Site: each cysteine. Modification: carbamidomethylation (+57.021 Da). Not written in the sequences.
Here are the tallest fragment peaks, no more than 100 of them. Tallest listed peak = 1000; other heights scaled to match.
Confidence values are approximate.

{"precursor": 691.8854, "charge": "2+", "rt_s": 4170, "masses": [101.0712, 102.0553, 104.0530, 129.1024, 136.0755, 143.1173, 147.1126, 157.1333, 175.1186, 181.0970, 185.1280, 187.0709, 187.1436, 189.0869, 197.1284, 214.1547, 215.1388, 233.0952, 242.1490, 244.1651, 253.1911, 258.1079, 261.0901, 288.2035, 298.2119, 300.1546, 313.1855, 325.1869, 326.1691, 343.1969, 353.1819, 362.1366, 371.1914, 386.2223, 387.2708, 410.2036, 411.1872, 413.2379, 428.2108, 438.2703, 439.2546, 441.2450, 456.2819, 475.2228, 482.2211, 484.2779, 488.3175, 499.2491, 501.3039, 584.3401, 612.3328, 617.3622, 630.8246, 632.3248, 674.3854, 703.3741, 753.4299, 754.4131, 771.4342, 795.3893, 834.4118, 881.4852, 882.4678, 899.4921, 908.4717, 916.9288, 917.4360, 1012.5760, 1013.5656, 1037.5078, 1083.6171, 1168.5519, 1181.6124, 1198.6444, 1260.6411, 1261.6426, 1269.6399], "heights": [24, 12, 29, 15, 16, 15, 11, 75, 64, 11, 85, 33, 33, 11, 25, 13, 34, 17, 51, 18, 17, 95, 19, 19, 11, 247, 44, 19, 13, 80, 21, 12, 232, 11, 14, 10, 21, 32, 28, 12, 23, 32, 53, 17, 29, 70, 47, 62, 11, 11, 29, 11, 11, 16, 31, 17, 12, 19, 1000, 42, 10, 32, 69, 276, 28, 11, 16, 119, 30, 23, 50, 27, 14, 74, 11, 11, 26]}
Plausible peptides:
  IADALQPGETVLR: firm
Elemental formula: C60H103N17O20
Precursor error: -0.2 ppm
Fragment matches: Imm-Q = 101.07, Imm-E = 102.06, a2 = 157.13, y1 = 175.12, b2 = 185.13, int AD = 187.07, int LQ-CO = 214.15, int LQ = 242.15, int ADA = 258.11, y2 = 288.20, b3 = 300.15, int ALQ = 313.19, a4 = 343.20, b4-H2O = 353.18, b4 = 371.19, y7(2+) = 386.22, y3 = 387.27, int DALQ = 428.21, y8-H2O(2+) = 441.25, a5 = 456.28, b5 = 484.28, y4 = 488.32, a6 = 584.34, b6 = 612.33, y5 = 617.36, y6 = 674.39, y7-H2O = 753.43, y7-NH3 = 754.41, y7 = 771.43, y8-H2O = 881.49, y8-NH3 = 882.47, y8 = 899.49, y9 = 1012.58, y10 = 1083.62, y11-NH3 = 1181.61, y11 = 1198.64
Another precursor seems to contribute: ITMELYADTTPK (2+), giving y1 = 147.11, b2 = 215.14, y2 = 244.17, b4 = 475.22, y6 = 632.32, y7 = 795.39, y8 = 908.47, y9 = 1037.51, y10 = 1168.55

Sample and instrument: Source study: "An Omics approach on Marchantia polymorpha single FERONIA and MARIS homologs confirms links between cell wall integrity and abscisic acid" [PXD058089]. Material from Marchantia polymorpha was analysed. Recorded for this sample: run type: fraction series; material: thallus with rhizoids; pooled conditions: Tak-1, Tak-2, Mpfer-1, Mpmri-1; extract: strong cation exchange fractionation; fraction: SCX fraction 5. Digestion enzyme: trypsin. Instrument and fragmentation method: Q Exactive Plus, HCD.